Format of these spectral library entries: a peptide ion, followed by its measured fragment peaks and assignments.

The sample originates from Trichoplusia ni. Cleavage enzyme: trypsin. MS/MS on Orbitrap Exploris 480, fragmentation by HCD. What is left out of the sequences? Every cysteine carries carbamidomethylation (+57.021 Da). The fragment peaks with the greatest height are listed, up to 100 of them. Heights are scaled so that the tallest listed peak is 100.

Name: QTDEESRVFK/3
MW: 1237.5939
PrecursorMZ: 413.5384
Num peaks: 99
120.081 52 immonium F
129.066 6
129.102 65 y1-H2O+
130.086 45 y1-NH3+
136.076 100
139.087 6
140.071 75
145.097 5
147.113 54 y1+
167.082 11
168.066 7
169.061 5
173.092 6
181.061 4
184.108 13
185.092 44
186.123 3
189.086 5 TD-CO internal
195.076 17
199.072 8 TD-H2O internal
202.119 5 a2+
204.134 20
207.113 44
212.103 8 b2-H2O+
213.087 18 b2-NH3+
217.082 30 TD internal
227.114 6
235.107 15
245.077 16 DE internal
276.171 6 y2-H2O+
294.181 16 y2+
309.132 4
310.103 7
315.213 3
318.694 28 y5++
319.161 7
323.165 4
327.130 10 b3-H2O+
328.113 5 b3-NH3+
358.844 3
374.211 9 y6-H2O++
383.177 3
383.217 19 y6++
383.488 3
386.654 3
395.856 3
400.678 4
401.531 5
407.534 59 p-H2O+++
420.208 14
429.730 7
438.732 44 y7-H2O++
447.737 29 y7++
450.216 7
451.740 3
456.173 10 b4-H2O+
462.283 4
464.214 17 b8-H2O++
465.245 6
484.214 7
490.276 5 SRVF internal
491.246 12
496.246 9 y8-H2O++
501.740 5
505.251 62 y8++
508.287 7
523.748 19
524.759 3
537.747 18 b9-H2O++
546.754 19 b9++
555.773 15 y9++
574.285 5
583.284 8
585.213 7 b5-H2O+
591.328 4
592.292 43
601.306 4
602.284 4
617.254 8
618.371 7 y5-H2O+
636.383 29 y5+
637.328 7
645.320 10
663.331 28
688.320 5
716.320 4
730.351 8
747.417 6 y6-H2O+
765.425 29 y6+
811.329 3
829.334 6 b7-NH3+
835.396 6
863.390 8
876.456 5 y7-H2O+
881.408 7
894.470 10 y7+
940.323 3
997.165 3
1009.502 5 y8+
Reliability: very strong

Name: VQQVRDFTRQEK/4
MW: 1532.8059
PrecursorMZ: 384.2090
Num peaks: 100
120.081 17 immonium F
129.066 6
129.102 38 y1-H2O+
130.086 38 y1-NH3+
138.066 4
145.097 3
146.092 2
147.113 35 y1+
183.113 3
187.144 4
194.081 2
195.076 2
211.108 4 b2-NH3+
212.103 4
223.155 21
228.134 3 b2+
240.098 10
241.129 2
246.181 5
251.150 27
258.145 2 y2-H2O+
272.160 2
305.159 3
333.213 4
346.223 3
353.218 2
364.234 5
375.236 4
391.209 2
393.547 2 y9+++
404.249 5
404.719 20 y6++
424.217 3
424.552 4
430.218 17
435.271 8
436.234 15 y10+++
452.243 3
461.567 3
461.897 3
462.233 4 y7++
466.912 5
467.241 19
472.916 47
473.245 100
478.919 12 y11+++
482.237 2
495.266 2
498.755 2
499.256 4
504.292 12
507.759 10
511.755 2
516.272 2
516.768 2
517.334 24
522.304 13
522.766 2
525.278 2
525.769 5
531.771 9 y8-NH3++
538.310 2
540.282 6 y8++
543.290 2 y4-NH3+
557.791 3
558.286 4
560.314 3 y4+
566.796 5
571.789 8
575.802 14
580.797 7
581.302 12 y9-NH3++
589.813 16 y9++
593.271 2
593.377 2
603.362 7
610.294 17
613.801 2
621.372 4
622.313 22
627.319 6
627.800 4
630.418 21
630.827 3
632.342 3
635.817 3
636.310 22
643.353 2 y5-H2O+
644.334 3 y5-NH3+
644.824 12
645.320 30
653.840 13 y10++
661.361 5 y5+
662.327 2
680.336 2
700.851 3
709.364 9 b6-NH3+
757.363 2
808.431 3 y6+
923.455 2 y7+
Reliability: very strong

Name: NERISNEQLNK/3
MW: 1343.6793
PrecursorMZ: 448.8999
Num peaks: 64
129.066 10
129.102 100 y1-H2O+
129.108 8
130.086 35 y1-NH3+
147.113 42 y1+
172.292 6
176.584 7
185.055 8
189.558 7
199.071 9
209.092 11
213.627 19
216.098 23 a2+
217.114 8
226.082 9 b2-H2O+
226.118 49
226.599 8
240.097 15
243.147 10 y2-H2O+
244.129 24 y2-NH3+
250.457 7
252.563 8
261.155 83 y2+
341.157 18
341.231 10
357.214 9 y3-NH3+
366.141 22
374.239 70 y3+
383.168 15 b3-NH3+
400.194 39 b3+
402.269 8
454.240 21
468.256 8
479.225 10
485.271 45 y4-NH3+
496.250 9 b4-NH3+
502.298 20 y4+
513.276 16 b4+
541.271 9
551.305 18 y9++
565.273 13
572.320 12
582.299 15 b5-H2O+
583.295 7
596.304 12
599.326 8
600.311 30 b5+
602.317 9
607.315 12 y10-NH3++
613.329 17 y5-H2O+
615.828 19 y10++
620.819 18
631.341 18 y5+
646.793 8
647.839 7
655.316 12
697.328 12 b6-NH3+
711.342 9
714.354 34 b6+
745.384 13 y6+
784.357 12
809.344 11
843.396 12 b7+
954.437 7
Reliability: very strong